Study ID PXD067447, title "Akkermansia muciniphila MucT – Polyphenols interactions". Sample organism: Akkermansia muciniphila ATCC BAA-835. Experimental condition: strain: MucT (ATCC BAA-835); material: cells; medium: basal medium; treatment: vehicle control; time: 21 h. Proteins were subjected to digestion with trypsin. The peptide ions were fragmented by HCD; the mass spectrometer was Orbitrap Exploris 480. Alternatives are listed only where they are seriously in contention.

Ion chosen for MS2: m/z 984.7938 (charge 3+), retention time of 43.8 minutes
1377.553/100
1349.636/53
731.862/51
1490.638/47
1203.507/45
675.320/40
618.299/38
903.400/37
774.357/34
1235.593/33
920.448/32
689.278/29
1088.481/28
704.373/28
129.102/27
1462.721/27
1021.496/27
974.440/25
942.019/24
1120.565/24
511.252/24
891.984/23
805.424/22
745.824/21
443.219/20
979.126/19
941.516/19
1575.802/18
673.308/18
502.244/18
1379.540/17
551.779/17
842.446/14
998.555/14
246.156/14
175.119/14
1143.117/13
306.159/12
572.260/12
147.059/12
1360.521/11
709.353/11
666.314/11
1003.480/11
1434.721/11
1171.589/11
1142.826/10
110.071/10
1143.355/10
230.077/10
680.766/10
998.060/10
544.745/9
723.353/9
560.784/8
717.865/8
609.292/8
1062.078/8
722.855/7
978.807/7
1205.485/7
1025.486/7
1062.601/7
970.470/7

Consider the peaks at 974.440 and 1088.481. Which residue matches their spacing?
For a gap of 114.041, the match is asparagine (N), with residue mass 114.043.

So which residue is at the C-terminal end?
Arginine (R).

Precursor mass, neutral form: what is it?
It comes to 2951.360 Da, via (m/z − 1.00728) × 3.

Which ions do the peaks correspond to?
m/z 1377.553: y11
m/z 1349.636: b12
m/z 731.862: b13^2
m/z 1490.638: y12
m/z 1203.507: y10
m/z 675.320: b12^2
m/z 618.299: b11^2
m/z 903.400: y7
m/z 774.357: y6
m/z 1235.593: b11
m/z 920.448: b8
m/z 689.278: y11^2
m/z 1088.481: y9
m/z 704.373: b6
m/z 1462.721: b13
m/z 1021.496: b9
m/z 974.440: y8
m/z 1120.565: b10
m/z 511.252: b9^2
m/z 805.424: b7
m/z 745.824: y12^2
m/z 443.219: y3
m/z 1575.802: b14
m/z 673.308: y5
m/z 502.244: b9-H2O^2
m/z 551.779: b10-H2O^2
m/z 175.119: y1
m/z 306.159: y2
m/z 572.260: y4
m/z 1360.521: y11-NH3
m/z 666.314: b12-H2O^2
m/z 1003.480: b9-H2O
m/z 1434.721: a13
m/z 110.071: imm H
m/z 230.077: int. DN
m/z 680.766: y11-NH3^2
m/z 544.745: y9^2
m/z 723.353: b13-NH3^2
m/z 560.784: b10^2
m/z 609.292: b11-H2O^2
m/z 722.855: b13-H2O^2
m/z 1025.486: b18^2

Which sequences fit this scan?
TARDFLTDTVDNIIC[+71.0371]DNAETTEHMR (prob. 90%)

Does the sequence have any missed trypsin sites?
Yes, 1; the enzyme did not cut after R3.

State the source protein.
Ribonuclease G (Amuc_0541, B2UP09), residues 231 to 255.